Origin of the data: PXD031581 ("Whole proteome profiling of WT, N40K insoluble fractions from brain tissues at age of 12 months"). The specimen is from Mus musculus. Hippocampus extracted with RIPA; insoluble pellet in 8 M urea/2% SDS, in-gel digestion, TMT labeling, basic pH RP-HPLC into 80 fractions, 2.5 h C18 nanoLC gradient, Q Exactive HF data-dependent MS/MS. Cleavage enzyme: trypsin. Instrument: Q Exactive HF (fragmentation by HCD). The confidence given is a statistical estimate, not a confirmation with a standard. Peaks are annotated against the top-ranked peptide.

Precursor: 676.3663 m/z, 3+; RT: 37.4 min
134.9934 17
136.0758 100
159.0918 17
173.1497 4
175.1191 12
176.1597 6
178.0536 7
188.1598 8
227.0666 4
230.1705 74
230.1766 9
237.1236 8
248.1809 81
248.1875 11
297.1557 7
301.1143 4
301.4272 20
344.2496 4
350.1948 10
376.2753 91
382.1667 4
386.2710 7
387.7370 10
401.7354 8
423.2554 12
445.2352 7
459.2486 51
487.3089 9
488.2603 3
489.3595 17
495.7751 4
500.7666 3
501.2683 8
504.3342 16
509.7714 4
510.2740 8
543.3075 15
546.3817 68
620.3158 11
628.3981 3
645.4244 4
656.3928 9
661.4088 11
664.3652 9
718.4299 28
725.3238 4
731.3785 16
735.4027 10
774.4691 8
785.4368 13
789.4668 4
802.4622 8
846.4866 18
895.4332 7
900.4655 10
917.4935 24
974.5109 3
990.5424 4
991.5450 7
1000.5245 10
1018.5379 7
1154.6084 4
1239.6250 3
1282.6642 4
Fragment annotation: 376.2753 [y1]; 489.3595 [y2]; 546.3817 [y3]; 661.4088 [y4]; 718.4299 [y5]; 789.4668 [y6]; 846.4866 [y7]; 386.2710 [b1]; 802.4622 [b5]; 401.7354 [b5 2+]; 917.4935 [b6]; 459.2486 [b6 2+]; 1018.5379 [b7]; 509.7714 [b7 2+]; 991.5450 [y8-H2O]; 543.3075 [b3-NH3]; 656.3928 [b4-NH3]; 785.4368 [b5-NH3]; 900.4655 [b6-NH3]; 1000.5245 [b7-H2O]; 500.7666 [b7-H2O 2+]; 774.4691 [a5]; 990.5424 [a7]; 301.1143 [internal-GAGD]; 136.0758 [Imm-Y]; 230.1705 [cleaved tag]
ID: [TMT6plex]-RSSLEDTYGAGDGLK[TMT6plex] [high, 99%]
Modifications: a TMT 6/10/11-plex tag on the N-terminus and a TMT 6/10/11-plex tag on K15 | Calculated monoisotopic mass: 2026.0737 Da | Bond coverage: 11 of 14 | Protein match: IQ motif and SEC7 domain-containing protein 2 (Iqsec2, Q5DU25) | Taxon: Mus musculus | Observed mass: 2026.077 Da | Stretches of unproven order: S2-E5